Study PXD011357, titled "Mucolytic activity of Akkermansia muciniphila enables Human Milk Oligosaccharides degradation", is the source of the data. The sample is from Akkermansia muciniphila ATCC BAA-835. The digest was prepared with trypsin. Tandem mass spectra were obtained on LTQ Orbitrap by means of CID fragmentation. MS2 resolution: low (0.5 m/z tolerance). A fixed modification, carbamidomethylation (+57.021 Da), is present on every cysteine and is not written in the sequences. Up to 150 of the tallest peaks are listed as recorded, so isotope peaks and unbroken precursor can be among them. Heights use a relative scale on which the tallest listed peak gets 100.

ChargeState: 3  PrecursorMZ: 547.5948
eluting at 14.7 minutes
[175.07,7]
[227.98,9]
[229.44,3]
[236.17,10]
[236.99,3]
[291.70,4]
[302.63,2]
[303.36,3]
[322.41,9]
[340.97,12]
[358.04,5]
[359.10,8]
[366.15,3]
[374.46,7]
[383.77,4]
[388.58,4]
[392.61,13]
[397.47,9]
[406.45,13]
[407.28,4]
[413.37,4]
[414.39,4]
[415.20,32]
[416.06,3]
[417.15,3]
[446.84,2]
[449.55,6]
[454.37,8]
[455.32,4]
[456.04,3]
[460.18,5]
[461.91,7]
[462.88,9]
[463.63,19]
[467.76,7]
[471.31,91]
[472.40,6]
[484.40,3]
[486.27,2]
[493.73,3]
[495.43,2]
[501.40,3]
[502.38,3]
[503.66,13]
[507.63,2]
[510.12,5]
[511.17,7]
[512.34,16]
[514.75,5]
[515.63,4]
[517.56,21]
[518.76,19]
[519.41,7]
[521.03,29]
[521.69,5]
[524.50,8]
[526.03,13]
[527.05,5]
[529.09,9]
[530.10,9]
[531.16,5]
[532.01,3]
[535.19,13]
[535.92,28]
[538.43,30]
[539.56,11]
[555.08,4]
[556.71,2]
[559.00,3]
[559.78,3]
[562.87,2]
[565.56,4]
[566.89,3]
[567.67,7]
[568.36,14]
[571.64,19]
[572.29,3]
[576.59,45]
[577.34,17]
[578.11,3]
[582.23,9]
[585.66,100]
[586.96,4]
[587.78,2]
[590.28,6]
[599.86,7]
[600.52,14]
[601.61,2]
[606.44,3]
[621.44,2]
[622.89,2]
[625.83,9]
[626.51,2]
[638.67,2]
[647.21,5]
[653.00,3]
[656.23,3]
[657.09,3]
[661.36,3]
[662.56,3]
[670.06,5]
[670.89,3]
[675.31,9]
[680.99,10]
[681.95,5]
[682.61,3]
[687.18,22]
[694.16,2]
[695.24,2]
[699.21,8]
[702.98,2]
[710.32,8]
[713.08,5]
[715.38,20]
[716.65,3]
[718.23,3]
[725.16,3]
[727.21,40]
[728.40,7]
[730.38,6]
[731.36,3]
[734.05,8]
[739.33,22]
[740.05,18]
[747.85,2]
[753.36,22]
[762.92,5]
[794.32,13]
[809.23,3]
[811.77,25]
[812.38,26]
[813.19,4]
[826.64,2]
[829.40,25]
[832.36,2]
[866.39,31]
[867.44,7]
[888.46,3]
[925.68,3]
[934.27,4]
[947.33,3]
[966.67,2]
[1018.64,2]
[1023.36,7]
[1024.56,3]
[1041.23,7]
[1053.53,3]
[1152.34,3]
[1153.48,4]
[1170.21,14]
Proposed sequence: IM(ox)HLDSVNDEPAQR [almost certain]
PTMs: oxidation on M2
Precursor mass error: +0.1 ppm
Matched intensity: 26%
Backbone bonds with an ion: 4 of 13
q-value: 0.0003
From protein: oligopeptidase A (Amuc_2167, B2UPU6)
Residues whose order the peaks leave open: I1-V7, D9-E10, P11-Q13
Fragment ions: 175.07 -> y1 | 471.31 -> y4 | 236.17 -> y4 2+ | 715.38 -> y6 | 829.40 -> y7 | 415.20 -> y7 2+ | 812.38 -> b7 | 463.63 -> b8 2+ | 585.66 -> b10 2+ | 512.34 -> b9-H2O 2+ | 472.40 -> y4 13C | 813.19 -> b7 13C